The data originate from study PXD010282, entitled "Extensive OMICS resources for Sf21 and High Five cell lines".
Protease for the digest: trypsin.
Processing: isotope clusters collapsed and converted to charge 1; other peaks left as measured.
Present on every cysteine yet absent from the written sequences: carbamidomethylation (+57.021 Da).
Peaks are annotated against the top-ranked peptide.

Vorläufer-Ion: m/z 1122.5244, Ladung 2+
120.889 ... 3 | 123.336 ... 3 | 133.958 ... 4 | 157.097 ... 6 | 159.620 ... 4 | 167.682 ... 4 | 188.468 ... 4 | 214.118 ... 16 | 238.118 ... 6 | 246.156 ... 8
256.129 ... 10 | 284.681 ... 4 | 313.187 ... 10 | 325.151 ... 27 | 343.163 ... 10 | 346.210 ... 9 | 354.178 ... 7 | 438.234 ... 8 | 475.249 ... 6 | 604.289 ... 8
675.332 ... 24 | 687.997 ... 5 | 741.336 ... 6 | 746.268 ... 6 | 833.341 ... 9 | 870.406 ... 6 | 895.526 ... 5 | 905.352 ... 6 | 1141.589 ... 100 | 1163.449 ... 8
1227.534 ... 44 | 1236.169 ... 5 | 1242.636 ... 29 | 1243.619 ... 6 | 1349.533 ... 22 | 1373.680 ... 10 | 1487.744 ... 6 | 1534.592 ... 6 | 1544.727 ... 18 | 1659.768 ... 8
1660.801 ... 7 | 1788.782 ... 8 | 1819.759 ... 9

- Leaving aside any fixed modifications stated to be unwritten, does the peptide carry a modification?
  Negative.

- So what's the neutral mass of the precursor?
  Taking the proton mass 1.00728 off the m/z and then multiplying by 2 gives 2243.034 Da.

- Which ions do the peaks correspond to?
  [(346.210, "y3"), (475.249, "y4"), (604.289, "y5"), (675.332, "y6"), (1141.589, "y10"), (1242.636, "y11"), (1373.680, "y12"), (1487.744, "y13"), (1544.727, "y14"), (1659.768, "y15"), (1788.782, "y16"), (256.129, "b3"), (343.163, "b4"), (238.118, "b3-H2O"), (325.151, "b4-H2O"), (438.234, "b5-H2O"), (157.097, "a2"), (313.187, "internal QIA"), (354.178, "internal PQQ")]

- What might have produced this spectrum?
  * SPASIEDGNMTPQQIAEEAQK 99%

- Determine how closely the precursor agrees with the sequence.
  With a calculated m/z of 1122.5261, the error comes to -1.5 ppm.

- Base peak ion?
  It is y10 at m/z 1141.589: the last 10 residues (PQQIAEEAQK), charge 1+.

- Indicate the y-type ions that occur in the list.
  y3, y4, y5, y6, y10, y11, y12, y13, y14, y15 and y16.

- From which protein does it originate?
  Disks large-associated protein 5 (LOC113498094, A0A7E5VZM5, Trichoplusia ni), residues 312 to 332.